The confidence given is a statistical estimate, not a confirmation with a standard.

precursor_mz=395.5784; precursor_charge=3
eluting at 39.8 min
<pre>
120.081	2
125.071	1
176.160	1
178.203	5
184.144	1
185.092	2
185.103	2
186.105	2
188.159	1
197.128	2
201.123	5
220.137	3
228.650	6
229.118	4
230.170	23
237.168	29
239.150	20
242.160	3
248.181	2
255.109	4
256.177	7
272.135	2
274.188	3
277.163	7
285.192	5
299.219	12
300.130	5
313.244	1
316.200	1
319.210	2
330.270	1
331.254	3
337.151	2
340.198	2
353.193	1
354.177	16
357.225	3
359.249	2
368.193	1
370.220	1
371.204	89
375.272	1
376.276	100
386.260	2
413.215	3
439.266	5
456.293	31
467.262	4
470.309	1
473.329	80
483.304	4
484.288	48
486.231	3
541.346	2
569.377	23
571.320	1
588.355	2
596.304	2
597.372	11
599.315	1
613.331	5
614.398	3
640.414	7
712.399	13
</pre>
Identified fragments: y1 +K[+229.1629] (376.276), y2 +P (473.329), y2(2+) (237.168), y3 +D (588.355), b2 +VR (256.177), b3 +D (371.204), b3(2+) (186.105), b4 +L (484.288), b5 +L (597.372), b6 +D (712.399), y1-NH3 (359.249), b2-NH3 (239.150), b2-NH3(2+) (120.081), b3-H2O (353.193), b3-NH3 (354.177), b4-NH3 (467.262), a4 (456.293), a5 (569.377), int. DL-CO (201.123), int. DL (229.118), int. RD (272.135), tag ion (230.170)
Best candidate: VRDLLDPK[+229.1629], very strong
Precursor error: +0.5 ppm; Cleavages seen: 6 of 7; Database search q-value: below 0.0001

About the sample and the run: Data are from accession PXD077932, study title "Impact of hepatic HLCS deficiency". organism=Mus musculus. The proteins had been digested by trypsin. Spectra were acquired by HCD fragmentation; the instrument was Orbitrap Fusion Lumos.